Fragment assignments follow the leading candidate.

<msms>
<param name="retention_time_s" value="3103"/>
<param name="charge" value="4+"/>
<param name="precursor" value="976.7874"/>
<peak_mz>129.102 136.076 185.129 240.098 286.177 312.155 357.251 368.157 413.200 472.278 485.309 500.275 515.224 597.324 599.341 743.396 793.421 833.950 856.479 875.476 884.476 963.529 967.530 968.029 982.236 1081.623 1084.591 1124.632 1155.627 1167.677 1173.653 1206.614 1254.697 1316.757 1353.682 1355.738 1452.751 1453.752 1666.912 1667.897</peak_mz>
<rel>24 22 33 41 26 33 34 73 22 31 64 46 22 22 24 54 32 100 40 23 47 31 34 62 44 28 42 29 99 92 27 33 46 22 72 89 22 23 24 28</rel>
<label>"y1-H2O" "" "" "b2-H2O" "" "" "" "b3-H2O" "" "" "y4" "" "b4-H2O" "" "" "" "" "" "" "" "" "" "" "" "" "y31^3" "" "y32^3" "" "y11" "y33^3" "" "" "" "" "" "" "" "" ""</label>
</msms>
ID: EQQFEDALAQLGELAKSPEANIIKLPNISASIPQLK
Estimated confidence: possible, 60%
Precursor neutral mass: 3903.120 Da
Looks chimeric with: VSAELVFDQGLGDIFSVR [z=2] - 500.275 b5 | 599.341 b6 | 793.421 y7 | 963.529 y9 | 1206.614 y11 | 1353.682 y12 | 1452.751 y13

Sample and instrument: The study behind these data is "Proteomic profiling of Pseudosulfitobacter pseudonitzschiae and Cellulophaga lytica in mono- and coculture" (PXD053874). Organisms in this study: Cellulophaga lytica and Pseudosulfitobacter pseudonitzschiae. Sample details: material: cells from agar colonies; medium: RMAR agar (1.2% agar). Proteolysis: trypsin. Fragmentation by HCD; spectra measured on Orbitrap Exploris 480.